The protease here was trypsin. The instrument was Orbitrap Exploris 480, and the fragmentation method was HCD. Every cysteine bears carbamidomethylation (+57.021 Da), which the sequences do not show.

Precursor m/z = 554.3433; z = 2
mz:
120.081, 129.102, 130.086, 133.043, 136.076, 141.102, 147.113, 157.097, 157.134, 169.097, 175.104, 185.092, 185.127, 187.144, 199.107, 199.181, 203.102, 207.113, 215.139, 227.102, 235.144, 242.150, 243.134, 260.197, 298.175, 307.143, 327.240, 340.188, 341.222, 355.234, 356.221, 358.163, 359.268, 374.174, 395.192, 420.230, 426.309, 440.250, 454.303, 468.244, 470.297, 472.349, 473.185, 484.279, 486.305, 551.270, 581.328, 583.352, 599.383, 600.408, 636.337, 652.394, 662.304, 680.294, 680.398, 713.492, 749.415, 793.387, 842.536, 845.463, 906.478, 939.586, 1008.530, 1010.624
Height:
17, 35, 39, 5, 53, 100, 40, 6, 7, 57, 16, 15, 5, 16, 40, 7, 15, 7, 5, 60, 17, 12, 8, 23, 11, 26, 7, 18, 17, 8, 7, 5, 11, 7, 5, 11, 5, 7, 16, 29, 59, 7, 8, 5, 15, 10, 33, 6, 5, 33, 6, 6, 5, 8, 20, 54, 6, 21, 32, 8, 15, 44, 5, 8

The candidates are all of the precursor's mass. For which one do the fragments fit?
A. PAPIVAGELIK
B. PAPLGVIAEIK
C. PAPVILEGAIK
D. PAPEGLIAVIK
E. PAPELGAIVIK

E; PAPELGAIVIK.

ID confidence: firm
Peak labels:
147.113 → y1
260.197 → y2
359.268 → y3
472.349 → y4
600.408 → y6
713.492 → y7
842.536 → y8
939.586 → y9
470.297 → y9²⁺
1010.624 → y10
169.097 → b2
395.192 → b4
636.337 → b7
749.415 → b8
129.102 → y1-H2O
130.086 → y1-NH3
141.102 → a2
157.134 → int AI-CO
185.127 → int AI
199.107 → int PE-CO
215.139 → int EL-CO
227.102 → int PE
242.150 → int LGA
243.134 → int EL
340.188 → int PEL
355.234 → int LGAI
468.244 → int PELGA
581.328 → int PELGAI